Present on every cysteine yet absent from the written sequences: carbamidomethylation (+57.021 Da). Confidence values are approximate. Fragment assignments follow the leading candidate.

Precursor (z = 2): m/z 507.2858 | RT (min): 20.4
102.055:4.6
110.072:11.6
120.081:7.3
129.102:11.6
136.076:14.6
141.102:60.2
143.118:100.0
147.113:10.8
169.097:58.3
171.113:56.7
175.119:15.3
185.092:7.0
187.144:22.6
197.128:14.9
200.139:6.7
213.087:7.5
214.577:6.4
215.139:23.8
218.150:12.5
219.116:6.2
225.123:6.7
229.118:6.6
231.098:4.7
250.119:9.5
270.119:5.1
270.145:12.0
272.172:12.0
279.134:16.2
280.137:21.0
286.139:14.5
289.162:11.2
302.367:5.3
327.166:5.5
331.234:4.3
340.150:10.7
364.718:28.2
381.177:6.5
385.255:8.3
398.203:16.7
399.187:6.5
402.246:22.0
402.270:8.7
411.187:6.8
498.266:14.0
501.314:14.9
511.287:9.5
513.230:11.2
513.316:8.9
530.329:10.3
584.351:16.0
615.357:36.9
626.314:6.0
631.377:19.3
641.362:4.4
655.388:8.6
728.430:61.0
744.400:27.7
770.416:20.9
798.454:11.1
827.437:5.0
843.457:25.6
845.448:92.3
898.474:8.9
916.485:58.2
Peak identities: 143.118 a2, 728.430 y7, 171.113 b2, 364.718 y7^2, 843.457 y8, 631.377 y6, 398.203 internal PTQA, 286.139 b3, 218.150 y2, 129.102 y1-H2O, 147.113 y1, 530.329 y5, 511.287 internal PTQAI, 402.270 y4, 200.139 y2-H2O, 327.166 internal PTQ, 331.234 y3
Peptide matches:
1) GLN(+0.98)PTQAIAK [0.99]
Error: +1.7 ppm | Matched intensity: 34% | Observed mass: 1012.557 Da | Order taken from the database: G1-L2

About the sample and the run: The sample derives from Legionella pneumophila. Peptides were generated by digestion with trypsin. Measured on Q Exactive (HCD).